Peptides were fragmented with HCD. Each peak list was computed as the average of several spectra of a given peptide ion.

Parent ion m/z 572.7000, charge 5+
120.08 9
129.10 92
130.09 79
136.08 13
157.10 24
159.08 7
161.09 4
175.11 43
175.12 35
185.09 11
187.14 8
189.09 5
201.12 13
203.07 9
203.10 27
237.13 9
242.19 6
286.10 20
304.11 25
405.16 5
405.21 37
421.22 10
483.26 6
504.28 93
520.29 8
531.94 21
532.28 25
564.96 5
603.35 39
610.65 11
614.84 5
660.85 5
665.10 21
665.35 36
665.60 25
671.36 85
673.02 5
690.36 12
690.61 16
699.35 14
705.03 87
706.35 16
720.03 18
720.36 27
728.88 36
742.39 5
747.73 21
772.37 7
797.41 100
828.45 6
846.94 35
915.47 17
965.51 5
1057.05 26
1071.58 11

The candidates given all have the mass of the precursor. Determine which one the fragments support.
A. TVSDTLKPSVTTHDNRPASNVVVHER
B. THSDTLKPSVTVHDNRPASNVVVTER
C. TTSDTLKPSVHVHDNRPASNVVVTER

The answer is C, TTSDTLKPSVHVHDNRPASNVVVTER. Matches (b and y ions) = 2 for A, 13 for B and 19 for C.

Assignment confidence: very high, 99%
Peak labels:
m/z 159.08: internal AS
m/z 161.09: internal TS-CO
m/z 175.11: a2
m/z 175.12: y1
m/z 185.09: b2-H2O
m/z 189.09: internal TS
m/z 201.12: internal VT
m/z 203.07: internal SD
m/z 203.10: b2
m/z 237.13: internal VH
m/z 242.19: internal LK
m/z 286.10: internal TSD-H2O
m/z 304.11: internal TSD
m/z 405.16: b4
m/z 405.21: y3
m/z 421.22: internal PSVH
m/z 504.28: y4
m/z 520.29: internal PSVHV
m/z 531.94: y14^3
m/z 532.28: y24^5
m/z 564.96: y15^3
m/z 603.35: y5
m/z 610.65: y16^3
m/z 671.36: y12^2
m/z 705.03: y19^3
m/z 720.03: b20^3
m/z 720.36: y13-NH3^2
m/z 728.88: y13^2
m/z 747.73: y20^3
m/z 797.41: y14^2
m/z 846.94: y15^2
m/z 915.47: y16^2
m/z 1057.05: y19^2
m/z 1071.58: y10